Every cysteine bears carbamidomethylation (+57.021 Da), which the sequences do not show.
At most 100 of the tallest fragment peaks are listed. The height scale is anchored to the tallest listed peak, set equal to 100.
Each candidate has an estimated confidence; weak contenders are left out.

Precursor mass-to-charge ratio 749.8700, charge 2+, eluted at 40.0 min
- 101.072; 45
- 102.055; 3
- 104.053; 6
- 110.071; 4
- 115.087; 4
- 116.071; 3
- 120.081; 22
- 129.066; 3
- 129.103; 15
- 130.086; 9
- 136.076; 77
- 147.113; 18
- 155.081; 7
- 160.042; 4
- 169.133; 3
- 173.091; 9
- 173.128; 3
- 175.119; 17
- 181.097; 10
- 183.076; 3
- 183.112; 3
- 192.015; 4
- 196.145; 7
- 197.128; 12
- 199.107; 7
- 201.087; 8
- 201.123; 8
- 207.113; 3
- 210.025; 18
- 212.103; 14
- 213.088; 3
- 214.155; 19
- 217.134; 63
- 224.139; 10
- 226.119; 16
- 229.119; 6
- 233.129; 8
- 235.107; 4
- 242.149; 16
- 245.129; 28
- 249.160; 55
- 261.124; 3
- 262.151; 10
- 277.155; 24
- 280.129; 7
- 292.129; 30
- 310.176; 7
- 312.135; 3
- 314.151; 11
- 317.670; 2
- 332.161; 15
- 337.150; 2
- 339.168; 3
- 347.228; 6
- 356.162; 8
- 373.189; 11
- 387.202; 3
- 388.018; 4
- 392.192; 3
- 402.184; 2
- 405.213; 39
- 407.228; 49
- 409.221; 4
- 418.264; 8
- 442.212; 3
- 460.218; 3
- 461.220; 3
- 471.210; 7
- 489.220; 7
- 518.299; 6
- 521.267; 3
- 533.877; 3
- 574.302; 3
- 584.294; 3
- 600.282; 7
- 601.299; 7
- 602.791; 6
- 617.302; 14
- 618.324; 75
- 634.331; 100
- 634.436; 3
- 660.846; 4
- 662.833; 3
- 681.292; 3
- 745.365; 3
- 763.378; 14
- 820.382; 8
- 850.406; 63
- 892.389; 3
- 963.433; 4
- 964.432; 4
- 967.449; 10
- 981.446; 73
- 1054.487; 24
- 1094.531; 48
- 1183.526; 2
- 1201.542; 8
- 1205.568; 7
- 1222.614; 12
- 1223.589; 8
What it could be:
* LYQLMSEPQFSR (prob. 99%)
Modified residues: none; Elemental formula: C67H103N17O20S; Organism: Homo sapiens; Neutral mass: 1497.725 Da; Residues whose order the peaks leave open: L1-Y2, P8-Q9
Peak annotations: Imm-Q (101.072), Imm-E (102.055), Imm-M (104.053), Imm-F (120.081), Imm-Y (136.076), y(1) (175.119), int. FS-CO (207.113), int. QL-CO (214.155), int. PQ (226.119), int. FS (235.107), int. QL (242.149), a(2) (249.160), y(2) (262.151), b(2) (277.155), int. YQ (292.129), int. LMS (332.161), y(6)-H2O++ (373.189), b(3)-H2O (387.202), y(3)-NH3 (392.192), b(3) (405.213), y(3) (409.221), int. PQFS (460.218), b(4) (518.299), y(10)-H2O++ (602.791), y(5)-NH3 (617.302), y(5) (634.331), y(6)-H2O (745.365), y(6) (763.378), y(7) (850.406), y(8)-H2O (963.433), y(8)-H2O isotope (964.432), y(8) (981.446), y(9) (1094.531), y(10)-NH3 (1205.568)
Looks chimeric with: EAPFSFSDPNPYK (2+, m/z 749.85): y(1) (147.113), b(2) (201.087), y(2) (310.176), y(3) (407.228), y(5) (618.324), y(7) (820.382), y(8) (967.449), y(9) (1054.487)

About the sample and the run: organism=Homo sapiens. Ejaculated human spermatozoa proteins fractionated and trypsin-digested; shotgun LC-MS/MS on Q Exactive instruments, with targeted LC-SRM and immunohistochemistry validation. Recorded for this sample: material: ejaculated spermatozoa. Enzymatic digestion was performed using trypsin. Fragmentation = HCD.